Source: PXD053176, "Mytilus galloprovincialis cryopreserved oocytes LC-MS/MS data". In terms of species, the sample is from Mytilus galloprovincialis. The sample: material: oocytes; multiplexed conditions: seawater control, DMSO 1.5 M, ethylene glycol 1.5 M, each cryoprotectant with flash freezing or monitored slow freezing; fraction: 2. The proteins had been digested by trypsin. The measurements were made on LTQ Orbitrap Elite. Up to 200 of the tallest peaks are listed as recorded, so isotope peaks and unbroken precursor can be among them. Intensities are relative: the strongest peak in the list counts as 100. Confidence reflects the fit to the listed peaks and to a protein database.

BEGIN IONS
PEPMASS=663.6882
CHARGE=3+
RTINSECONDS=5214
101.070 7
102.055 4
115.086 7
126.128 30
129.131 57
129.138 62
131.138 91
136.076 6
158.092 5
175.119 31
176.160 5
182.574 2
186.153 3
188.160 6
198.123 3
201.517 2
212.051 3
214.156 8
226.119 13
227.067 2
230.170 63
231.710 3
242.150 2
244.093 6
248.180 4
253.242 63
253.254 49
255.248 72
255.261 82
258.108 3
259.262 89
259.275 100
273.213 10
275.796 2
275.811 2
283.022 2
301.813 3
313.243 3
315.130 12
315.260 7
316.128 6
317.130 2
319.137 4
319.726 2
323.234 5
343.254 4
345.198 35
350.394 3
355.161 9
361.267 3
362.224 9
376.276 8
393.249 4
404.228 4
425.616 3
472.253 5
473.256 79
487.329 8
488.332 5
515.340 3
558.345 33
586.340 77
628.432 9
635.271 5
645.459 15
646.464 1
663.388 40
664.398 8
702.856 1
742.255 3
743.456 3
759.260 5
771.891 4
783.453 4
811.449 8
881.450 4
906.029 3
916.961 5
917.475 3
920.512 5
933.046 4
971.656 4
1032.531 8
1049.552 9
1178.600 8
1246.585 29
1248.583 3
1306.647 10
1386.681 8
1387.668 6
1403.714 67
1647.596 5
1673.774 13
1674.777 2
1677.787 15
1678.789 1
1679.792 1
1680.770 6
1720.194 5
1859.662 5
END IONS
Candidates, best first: {"[TMT6plex]-DQLPQEEC[Carbamidomethyl]DK[TMT6plex]LR": "very strong, 99%"}
Formula: C78[13C]8H143N21[15N]2O28S
Theoretical neutral mass: 1988.0403 Da
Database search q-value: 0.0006
Taxon: Mytilus galloprovincialis
Observed mass: 1988.043 Da
Residues whose order the peaks leave open: P4-Q5, C8-D9, K10-L11
Matched peaks:
101.07 → Q immonium
102.06 → E immonium
126.13 → tag reporter
129.13 → tag reporter
129.14 → tag reporter
131.14 → tag reporter
158.09 → y1-NH3
175.12 → y1
230.17 → whole tag
323.23 → y3 2+
345.20 → b1
355.16 → internal PQE
473.26 → b2
558.35 → a3
586.34 → b3
628.43 → y3-NH3
645.46 → y3
646.46 → y3 13C
743.46 → y4-NH3
759.26 → internal PQEEC[Carbamidomethyl]D
783.45 → a5
811.45 → b5
920.51 → y5
1032.53 → y6-NH3
1049.55 → y6
1178.60 → y7
1386.68 → y9-NH3
1403.71 → y9